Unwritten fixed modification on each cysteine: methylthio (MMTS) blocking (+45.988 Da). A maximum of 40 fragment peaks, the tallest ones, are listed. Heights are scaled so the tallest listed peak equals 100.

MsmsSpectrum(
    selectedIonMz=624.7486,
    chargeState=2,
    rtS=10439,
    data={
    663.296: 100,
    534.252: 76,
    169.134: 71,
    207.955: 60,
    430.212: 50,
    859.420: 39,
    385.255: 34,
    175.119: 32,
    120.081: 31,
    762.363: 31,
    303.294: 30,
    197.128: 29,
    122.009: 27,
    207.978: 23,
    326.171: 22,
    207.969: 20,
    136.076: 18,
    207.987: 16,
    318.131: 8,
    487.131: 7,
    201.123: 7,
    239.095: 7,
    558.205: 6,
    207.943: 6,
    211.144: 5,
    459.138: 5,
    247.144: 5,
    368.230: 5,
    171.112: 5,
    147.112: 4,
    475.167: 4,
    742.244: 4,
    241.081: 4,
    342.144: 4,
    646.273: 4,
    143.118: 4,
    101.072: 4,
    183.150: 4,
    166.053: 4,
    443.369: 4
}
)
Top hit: (pyro)-QECPVECPLR (prob. 99%)
Chemical formula: C50H81N13O16S4
Calculated monoisotopic mass: 1247.4807 Da
Error: +1.6 ppm
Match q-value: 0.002
From protein: Histone-lysine N-methyltransferase SETD5 (Setd5, Q5XJV7)
Organism: Mus musculus
Precursor neutral mass: 1247.483 Da
Order not fixed by the main ion series: Q1-E2, P8-L9
Peak labels: 175.119 is y1, 385.255 is y3, 534.252 is y4, 663.296 is y5, 762.363 is y6, 859.420 is y7, 430.212 is y7^2, 241.081 is b2, 487.131 is b4, 368.230 is y3-17, 646.273 is y5-17, 459.138 is a4, 169.134 is int PV-28, 183.150 is int PL-28, 197.128 is int PV, 211.144 is int PL, 326.171 is int PVE, 475.167 is int ECPV, 101.072 is imm Q

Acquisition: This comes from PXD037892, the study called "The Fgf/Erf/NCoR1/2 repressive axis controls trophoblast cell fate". The specimen is from Mus musculus. The study asks how Fgf/Erk signalling inhibition in mouse trophoblast stem cells turns the repressor Erf into a partner of the NCoR1/2 co-repressor complex to drive differentiation. Flag-tagged Erf or Tbl1x was pulled down from nuclear extracts of PD0325901-treated cells and interactors were identified by mass spectrometry. These two runs are Tbl1x-3xFlag pull-downs after PD treatment. Sample conditions: strain: TSGFP trophoblast stem cell line; material: trophoblast stem cells; genotype: Tbl1x-3xFlag overexpression; treatment: PD0325901; dose: 3 µM; extract: anti-FLAG co-immunoprecipitation of nuclear extract, on-bead digest; method: Q Exactive HF. Digested with trypsin. The peptide ions were fragmented by HCD.